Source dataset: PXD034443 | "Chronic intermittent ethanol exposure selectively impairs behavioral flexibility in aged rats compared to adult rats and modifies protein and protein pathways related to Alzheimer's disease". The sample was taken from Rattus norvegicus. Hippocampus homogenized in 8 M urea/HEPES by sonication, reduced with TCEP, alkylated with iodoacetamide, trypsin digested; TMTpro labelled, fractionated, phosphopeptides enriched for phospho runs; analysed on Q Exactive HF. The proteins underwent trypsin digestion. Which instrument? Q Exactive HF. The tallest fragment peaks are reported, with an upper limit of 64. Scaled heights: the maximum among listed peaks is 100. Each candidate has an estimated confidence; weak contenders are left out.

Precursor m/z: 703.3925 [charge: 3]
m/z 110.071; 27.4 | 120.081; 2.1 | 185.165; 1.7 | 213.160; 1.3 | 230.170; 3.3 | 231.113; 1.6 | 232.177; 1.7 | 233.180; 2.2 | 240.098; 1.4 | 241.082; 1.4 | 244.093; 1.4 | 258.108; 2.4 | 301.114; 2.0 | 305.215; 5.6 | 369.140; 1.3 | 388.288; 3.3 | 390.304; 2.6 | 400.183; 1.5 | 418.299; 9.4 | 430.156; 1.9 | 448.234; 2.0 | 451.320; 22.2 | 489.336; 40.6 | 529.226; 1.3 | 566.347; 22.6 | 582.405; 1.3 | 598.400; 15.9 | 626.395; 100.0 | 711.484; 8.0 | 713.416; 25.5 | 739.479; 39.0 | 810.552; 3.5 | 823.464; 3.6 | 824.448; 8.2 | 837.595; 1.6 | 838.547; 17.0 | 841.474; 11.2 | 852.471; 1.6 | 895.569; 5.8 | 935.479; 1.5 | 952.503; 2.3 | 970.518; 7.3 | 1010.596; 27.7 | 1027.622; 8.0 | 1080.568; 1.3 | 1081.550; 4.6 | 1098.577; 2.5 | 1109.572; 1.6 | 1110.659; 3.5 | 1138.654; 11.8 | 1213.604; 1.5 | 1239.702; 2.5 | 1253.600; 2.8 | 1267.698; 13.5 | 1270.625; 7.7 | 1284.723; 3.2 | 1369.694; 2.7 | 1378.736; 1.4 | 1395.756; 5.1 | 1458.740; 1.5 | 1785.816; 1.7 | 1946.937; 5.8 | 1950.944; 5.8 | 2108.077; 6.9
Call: (+304.21)-LAHLVGDQEQFDK(+304.21) (confident)
Modified residues: a TMTpro tag on the N-terminus and a TMTpro tag on K13 | Explained intensity: 89% | Bonds covered: 12 of 12 | Protein: Aminopeptidase B (Rnpep, O09175) | Location: 424-436 | Organism: Rattus norvegicus | Observed mass: 2107.156 Da | Residues the ladder does not order: none
Fragment ions:
ion	m/z
Imm-H	110.07
Imm-F	120.08
internal LV-CO	185.17
internal LV	213.16
internal QE-H2O	240.10
internal DQ	244.09
internal QE	258.11
internal GDQ	301.11
intact tag	305.22
a1	390.30
internal VGDQ	400.18
b1	418.30
internal GDQE	430.16
y1	451.32
b2	489.34
y2	566.35
a3	598.40
b3	626.40
a4	711.48
y3	713.42
b4	739.48
a5	810.55
y4-H2O	823.46
y4-NH3	824.45
b5	838.55
y4	841.47
b6	895.57
y5-H2O	952.50
y5	970.52
b7	1010.60
y6-H2O	1080.57
y6-NH3	1081.55
y6	1098.58
a8	1110.66
b8	1138.65
y7	1213.60
a9	1239.70
y8-NH3	1253.60
b9	1267.70
y8	1270.63
y9	1369.69
b10-NH3	1378.74
b10	1395.76